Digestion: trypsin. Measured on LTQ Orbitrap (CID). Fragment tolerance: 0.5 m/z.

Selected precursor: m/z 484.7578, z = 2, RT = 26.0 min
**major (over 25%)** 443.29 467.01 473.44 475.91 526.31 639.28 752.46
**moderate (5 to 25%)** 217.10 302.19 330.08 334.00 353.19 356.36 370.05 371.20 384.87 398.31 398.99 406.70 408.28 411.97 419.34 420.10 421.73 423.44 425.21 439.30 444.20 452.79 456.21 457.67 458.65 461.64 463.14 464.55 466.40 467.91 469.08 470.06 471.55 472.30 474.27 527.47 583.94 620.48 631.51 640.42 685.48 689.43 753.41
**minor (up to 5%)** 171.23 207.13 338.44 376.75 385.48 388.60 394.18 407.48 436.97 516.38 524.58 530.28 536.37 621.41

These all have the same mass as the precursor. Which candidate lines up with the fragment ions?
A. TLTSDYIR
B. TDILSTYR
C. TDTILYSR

TDILSTYR, choice B.

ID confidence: confident
Ions assigned:
* 439.30 = y3 +TYR
* 526.31 = y4 +S
* 639.28 = y5 +L
* 752.46 = y6 +I
* 376.75 = y6^2
* 217.10 = b2 +TD
* 330.08 = b3 +I
* 443.29 = b4 +L
* 530.28 = b5 +S
* 302.19 = a3
* 425.21 = b4-H2O or y7-H2O^2
* 475.91 = precursor-H2O^2
* 444.20 = b4 M+1
* 527.47 = y4 M+1
* 640.42 = y5 M+1
* 753.41 = y6 M+1